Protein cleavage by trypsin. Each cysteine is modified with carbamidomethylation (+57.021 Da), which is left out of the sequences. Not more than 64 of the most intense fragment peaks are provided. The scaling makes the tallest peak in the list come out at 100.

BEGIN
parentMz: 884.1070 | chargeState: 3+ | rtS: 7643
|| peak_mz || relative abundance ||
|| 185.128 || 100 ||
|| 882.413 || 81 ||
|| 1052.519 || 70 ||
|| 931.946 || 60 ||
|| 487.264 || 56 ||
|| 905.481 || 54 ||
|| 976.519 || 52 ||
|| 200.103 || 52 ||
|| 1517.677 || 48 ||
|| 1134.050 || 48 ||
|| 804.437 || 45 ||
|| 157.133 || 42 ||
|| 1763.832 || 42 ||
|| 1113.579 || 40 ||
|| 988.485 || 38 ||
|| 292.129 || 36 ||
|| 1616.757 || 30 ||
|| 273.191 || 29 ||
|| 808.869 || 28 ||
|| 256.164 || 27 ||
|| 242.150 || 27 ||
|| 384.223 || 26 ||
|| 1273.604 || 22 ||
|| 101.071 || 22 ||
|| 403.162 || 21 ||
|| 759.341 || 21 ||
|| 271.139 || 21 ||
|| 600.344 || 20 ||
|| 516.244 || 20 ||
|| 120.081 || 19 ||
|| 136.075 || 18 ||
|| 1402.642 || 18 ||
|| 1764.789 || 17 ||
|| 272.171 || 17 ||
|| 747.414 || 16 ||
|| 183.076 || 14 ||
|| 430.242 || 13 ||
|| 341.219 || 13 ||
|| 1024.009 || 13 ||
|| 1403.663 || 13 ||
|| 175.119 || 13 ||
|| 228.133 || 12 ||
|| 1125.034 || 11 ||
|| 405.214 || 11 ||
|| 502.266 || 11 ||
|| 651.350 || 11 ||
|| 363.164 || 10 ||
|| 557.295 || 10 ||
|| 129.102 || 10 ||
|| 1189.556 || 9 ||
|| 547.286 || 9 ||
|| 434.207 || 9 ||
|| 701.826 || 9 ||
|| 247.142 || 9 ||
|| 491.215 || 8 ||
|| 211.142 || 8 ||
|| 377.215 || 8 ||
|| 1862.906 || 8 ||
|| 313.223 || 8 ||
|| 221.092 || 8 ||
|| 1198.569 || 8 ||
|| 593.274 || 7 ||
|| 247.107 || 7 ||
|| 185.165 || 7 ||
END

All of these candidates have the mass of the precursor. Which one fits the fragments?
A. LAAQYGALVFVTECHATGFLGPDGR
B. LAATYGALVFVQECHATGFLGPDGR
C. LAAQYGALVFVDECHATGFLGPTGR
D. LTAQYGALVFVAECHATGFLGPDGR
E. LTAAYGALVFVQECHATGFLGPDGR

Selected: C, LAAQYGALVFVDECHATGFLGPTGR.

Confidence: near certain, 99%
Identified fragments: immonium Q at 101.071 | immonium F at 120.081 | immonium Y at 136.075 | a2 at 157.133 | y1 at 175.119 | b2 at 185.128 | int AQ at 200.103 | int YG at 221.092 | int GAL at 242.150 | int VF at 247.142 | b3 at 256.164 | int AAQ at 271.139 | int QY at 292.129 | int GALV at 341.219 | int AQY at 363.164 | b4 at 384.223 | int YGAL at 405.214 | y4 at 430.242 | y5 at 487.264 | int FVDE at 491.215 | b5 at 547.286 | y11^2 at 557.295 | y6 at 600.344 | y13^2 at 701.826 | y7 at 747.414 | y14^2 at 759.341 | y8 at 804.437 | y15^2 at 808.869 | y16^2 at 882.413 | y9 at 905.481 | y17^2 at 931.946 | y10 at 976.519 | y18^2 at 988.485 | y19^2 at 1024.009 | y20^2 at 1052.519 | y11 at 1113.579 | y21-18^2 at 1125.034 | y21^2 at 1134.050 | y22-17^2 at 1189.556 | y12 at 1273.604 | y13 at 1402.642 | y14 at 1517.677 | y15 at 1616.757 | y16 at 1763.832 | y17 at 1862.906